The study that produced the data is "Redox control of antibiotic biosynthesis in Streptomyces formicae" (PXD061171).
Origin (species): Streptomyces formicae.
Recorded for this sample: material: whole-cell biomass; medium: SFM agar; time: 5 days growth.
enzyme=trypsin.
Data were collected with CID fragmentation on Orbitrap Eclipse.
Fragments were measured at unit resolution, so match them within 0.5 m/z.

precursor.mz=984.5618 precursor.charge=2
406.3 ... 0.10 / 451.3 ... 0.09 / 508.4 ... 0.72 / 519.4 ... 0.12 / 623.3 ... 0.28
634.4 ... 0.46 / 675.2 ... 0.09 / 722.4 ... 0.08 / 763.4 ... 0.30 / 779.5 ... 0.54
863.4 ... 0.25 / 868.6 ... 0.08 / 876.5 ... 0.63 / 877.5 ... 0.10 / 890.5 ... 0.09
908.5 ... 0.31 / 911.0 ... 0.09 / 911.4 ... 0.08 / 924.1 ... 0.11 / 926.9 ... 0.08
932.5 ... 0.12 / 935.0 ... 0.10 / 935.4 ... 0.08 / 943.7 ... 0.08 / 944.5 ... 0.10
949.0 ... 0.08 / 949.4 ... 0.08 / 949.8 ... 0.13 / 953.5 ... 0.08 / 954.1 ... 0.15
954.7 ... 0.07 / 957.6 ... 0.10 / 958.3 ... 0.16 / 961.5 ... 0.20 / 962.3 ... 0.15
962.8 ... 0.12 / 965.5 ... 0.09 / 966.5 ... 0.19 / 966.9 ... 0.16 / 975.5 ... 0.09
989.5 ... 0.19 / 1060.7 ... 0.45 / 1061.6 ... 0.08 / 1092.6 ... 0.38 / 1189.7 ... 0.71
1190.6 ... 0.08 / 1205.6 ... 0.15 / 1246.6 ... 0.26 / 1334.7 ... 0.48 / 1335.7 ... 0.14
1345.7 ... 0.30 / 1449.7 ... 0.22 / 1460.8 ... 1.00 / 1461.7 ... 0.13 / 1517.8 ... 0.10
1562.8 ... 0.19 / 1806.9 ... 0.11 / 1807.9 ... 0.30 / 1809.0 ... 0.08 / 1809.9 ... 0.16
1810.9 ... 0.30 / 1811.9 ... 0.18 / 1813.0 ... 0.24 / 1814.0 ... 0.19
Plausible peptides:
1. [TMTpro]-TIDELLAEGVDGK[TMTpro] (very high)
Mods: a TMTpro tag on the N-terminus and a TMTpro tag on K13 | Elemental formula: C74[13C]14H148N16[15N]4O29 | Mass error: +0.9 ppm | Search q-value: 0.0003 | Order not fixed by the main ion series: none
Peak labels:
406.3 ... 0.10 <b1> / 451.3 ... 0.09 <y1> / 508.4 ... 0.72 <y2> / 519.4 ... 0.12 <b2> / 623.3 ... 0.28 <y3>
634.4 ... 0.46 <b3> / 675.2 ... 0.09 <unassigned> / 722.4 ... 0.08 <y4> / 763.4 ... 0.30 <b4> / 779.5 ... 0.54 <y5>
863.4 ... 0.25 <unassigned> / 868.6 ... 0.08 <unassigned> / 876.5 ... 0.63 <b5> / 877.5 ... 0.10 <b5 13C> / 890.5 ... 0.09 <y6-H2O>
908.5 ... 0.31 <y6> / 911.0 ... 0.09 <unassigned> / 911.4 ... 0.08 <unassigned> / 924.1 ... 0.11 <unassigned> / 926.9 ... 0.08 <unassigned>
932.5 ... 0.12 <unassigned> / 935.0 ... 0.10 <unassigned> / 935.4 ... 0.08 <unassigned> / 943.7 ... 0.08 <unassigned> / 944.5 ... 0.10 <unassigned>
949.0 ... 0.08 <unassigned> / 949.4 ... 0.08 <unassigned> / 949.8 ... 0.13 <unassigned> / 953.5 ... 0.08 <unassigned> / 954.1 ... 0.15 <unassigned>
954.7 ... 0.07 <unassigned> / 957.6 ... 0.10 <unassigned> / 958.3 ... 0.16 <unassigned> / 961.5 ... 0.20 <y7-H2O> / 962.3 ... 0.15 <y7-H2O 13C>
962.8 ... 0.12 <unassigned> / 965.5 ... 0.09 <unassigned> / 966.5 ... 0.19 <unassigned> / 966.9 ... 0.16 <unassigned> / 975.5 ... 0.09 <precursor-H2O^2+>
989.5 ... 0.19 <b6> / 1060.7 ... 0.45 <b7> / 1061.6 ... 0.08 <b7 13C> / 1092.6 ... 0.38 <y8> / 1189.7 ... 0.71 <b8>
1190.6 ... 0.08 <b8 13C> / 1205.6 ... 0.15 <y9> / 1246.6 ... 0.26 <b9> / 1334.7 ... 0.48 <y10> / 1335.7 ... 0.14 <y10 13C>
1345.7 ... 0.30 <b10> / 1449.7 ... 0.22 <y11> / 1460.8 ... 1.00 <b11> / 1461.7 ... 0.13 <b11 13C> / 1517.8 ... 0.10 <b12>
1562.8 ... 0.19 <y12> / 1806.9 ... 0.11 <unassigned> / 1807.9 ... 0.30 <unassigned> / 1809.0 ... 0.08 <unassigned> / 1809.9 ... 0.16 <unassigned>
1810.9 ... 0.30 <unassigned> / 1811.9 ... 0.18 <unassigned> / 1813.0 ... 0.24 <unassigned> / 1814.0 ... 0.19 <unassigned>